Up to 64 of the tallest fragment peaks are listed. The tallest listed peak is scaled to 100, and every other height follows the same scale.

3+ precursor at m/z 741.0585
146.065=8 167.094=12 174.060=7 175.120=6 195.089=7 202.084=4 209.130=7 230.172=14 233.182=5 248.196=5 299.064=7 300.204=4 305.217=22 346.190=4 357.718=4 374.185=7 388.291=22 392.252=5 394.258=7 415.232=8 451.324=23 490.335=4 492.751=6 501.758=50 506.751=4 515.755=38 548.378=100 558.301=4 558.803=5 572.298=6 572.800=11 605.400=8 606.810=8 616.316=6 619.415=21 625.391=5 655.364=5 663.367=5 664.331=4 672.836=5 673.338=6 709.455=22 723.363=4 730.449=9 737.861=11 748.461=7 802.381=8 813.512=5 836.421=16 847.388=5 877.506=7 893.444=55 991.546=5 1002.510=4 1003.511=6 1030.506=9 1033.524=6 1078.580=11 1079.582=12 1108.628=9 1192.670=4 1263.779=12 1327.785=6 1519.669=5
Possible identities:
#1 (+42.01)-MDDK(+304.21)GHLSNEEAPK(+304.21) 0.99
Mods: acetylation on the N-terminus, a TMTpro tag on K4 and a TMTpro tag on K14 | Error: +8.8 ppm | Cleavages seen: 11 of 13 | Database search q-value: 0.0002 | Species: Mus musculus | Neutral mass: 2220.154 Da
Explained peaks:
548.378: y2
893.444: b5
515.755: b6^2
451.324: y1
305.217: intact tag
619.415: y3
836.421: b4
167.094: internal GH-CO
1079.582: y7 M+1
1078.580: y7
1030.506: b6
730.449: y4-H2O
146.065: a1
606.810: b8-H2O^2
877.506: y5
174.060: b1
195.089: internal GH
748.461: y4
572.298: b7^2
673.338: b9^2 M+1
991.546: y6
672.836: b9^2
663.367: internal DDK(+304.21)
1002.510: a6
490.335: internal K(+304.21)G
506.751: b6-H2O^2
202.084: internal SN

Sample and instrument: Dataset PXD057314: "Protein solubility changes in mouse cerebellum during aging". Derived from Mus musculus. Conditions of this sample: run type: fraction series; material: cerebellum; fraction: 42. Digestion: trypsin. Spectra were recorded on Orbitrap Exploris 480 using HCD fragmentation.